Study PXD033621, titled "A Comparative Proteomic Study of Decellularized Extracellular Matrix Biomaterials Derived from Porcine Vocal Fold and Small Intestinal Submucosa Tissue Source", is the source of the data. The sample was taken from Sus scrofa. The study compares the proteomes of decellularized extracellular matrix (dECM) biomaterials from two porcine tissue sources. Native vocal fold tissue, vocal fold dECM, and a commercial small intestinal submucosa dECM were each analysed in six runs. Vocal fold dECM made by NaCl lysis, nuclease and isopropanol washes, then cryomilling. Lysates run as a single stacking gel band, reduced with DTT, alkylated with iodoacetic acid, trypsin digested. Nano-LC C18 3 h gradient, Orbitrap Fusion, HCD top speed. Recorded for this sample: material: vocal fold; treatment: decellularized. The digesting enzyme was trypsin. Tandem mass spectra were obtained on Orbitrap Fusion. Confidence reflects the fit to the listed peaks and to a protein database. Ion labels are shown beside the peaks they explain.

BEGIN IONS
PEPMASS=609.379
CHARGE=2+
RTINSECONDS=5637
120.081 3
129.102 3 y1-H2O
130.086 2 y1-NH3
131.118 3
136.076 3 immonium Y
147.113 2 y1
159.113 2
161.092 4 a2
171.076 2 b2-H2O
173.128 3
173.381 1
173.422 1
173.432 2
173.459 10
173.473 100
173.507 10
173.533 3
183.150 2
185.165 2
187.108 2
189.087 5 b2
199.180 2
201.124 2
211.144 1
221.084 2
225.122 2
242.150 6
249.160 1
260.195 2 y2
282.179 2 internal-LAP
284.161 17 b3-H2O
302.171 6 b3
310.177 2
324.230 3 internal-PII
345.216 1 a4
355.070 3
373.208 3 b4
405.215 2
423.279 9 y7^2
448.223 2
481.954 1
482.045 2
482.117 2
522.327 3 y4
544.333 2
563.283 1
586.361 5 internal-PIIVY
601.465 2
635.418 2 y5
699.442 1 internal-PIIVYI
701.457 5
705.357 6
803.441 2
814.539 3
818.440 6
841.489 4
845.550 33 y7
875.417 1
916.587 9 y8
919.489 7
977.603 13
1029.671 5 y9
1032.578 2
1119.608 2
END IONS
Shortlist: {"TSLAPIIVYIK": "near certain, 99%"}
Molecular formula: C59H100N12O15; Calculated mass: 1216.7431 Da; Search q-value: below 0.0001; Precursor neutral mass: 1216.743 Da; Residues whose order the peaks leave open: T1-S2, P5-I6, V8-Y9